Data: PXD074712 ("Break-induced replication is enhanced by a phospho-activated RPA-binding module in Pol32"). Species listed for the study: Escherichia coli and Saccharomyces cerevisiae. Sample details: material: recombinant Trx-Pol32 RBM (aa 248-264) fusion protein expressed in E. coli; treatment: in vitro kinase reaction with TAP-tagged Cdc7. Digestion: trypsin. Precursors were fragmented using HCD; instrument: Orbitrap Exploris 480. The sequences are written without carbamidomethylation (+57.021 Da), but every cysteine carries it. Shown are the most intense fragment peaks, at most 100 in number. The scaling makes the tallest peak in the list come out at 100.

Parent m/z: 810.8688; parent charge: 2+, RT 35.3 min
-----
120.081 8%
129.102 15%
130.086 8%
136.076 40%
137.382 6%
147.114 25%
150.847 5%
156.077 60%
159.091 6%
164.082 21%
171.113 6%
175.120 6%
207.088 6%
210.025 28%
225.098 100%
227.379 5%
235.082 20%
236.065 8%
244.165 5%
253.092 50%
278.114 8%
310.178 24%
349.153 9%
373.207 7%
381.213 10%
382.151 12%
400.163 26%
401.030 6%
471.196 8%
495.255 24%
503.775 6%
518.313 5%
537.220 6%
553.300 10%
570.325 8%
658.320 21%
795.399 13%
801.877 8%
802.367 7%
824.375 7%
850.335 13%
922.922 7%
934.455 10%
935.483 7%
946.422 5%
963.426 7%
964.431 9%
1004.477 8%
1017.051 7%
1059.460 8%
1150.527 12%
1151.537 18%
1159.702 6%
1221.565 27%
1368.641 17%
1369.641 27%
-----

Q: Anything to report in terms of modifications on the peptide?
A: Yes. Modification entry: deamidation on N1.

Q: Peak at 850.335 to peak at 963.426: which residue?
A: The gap is 113.091, which matches leucine or isoleucine (L/I), residue mass 113.084.

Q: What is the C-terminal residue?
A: It is lysine (K).

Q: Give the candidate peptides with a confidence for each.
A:
#1 N[Deamidated]HFASEYIYNAYK	confident

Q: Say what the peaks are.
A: 225.10 (a2); 253.09 (b2); 136.08 (imm(Y)); 1221.57 (y10); 1369.64 (y11 iso1); 400.16 (b3); 147.11 (y1); 310.18 (y2); 495.26 (y4); 658.32 (y5); 235.08 (b2-H2O); 1368.64 (y11); 129.10 (y1-H2O); 850.34 (b7); 1150.53 (y9); 382.15 (b3-H2O); 934.46 (y7); 381.21 (y3); 349.15 (int(YNA)); 471.20 (b4); 801.88 (prec-H2O^2); 130.09 (y1-NH3); 236.07 (b2-NH3); 120.08 (imm(F)); 278.11 (int(YN)); 802.37 (prec-NH3^2); 963.43 (b8)

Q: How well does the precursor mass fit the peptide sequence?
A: Computed m/z 810.8701, giving -1.6 ppm error.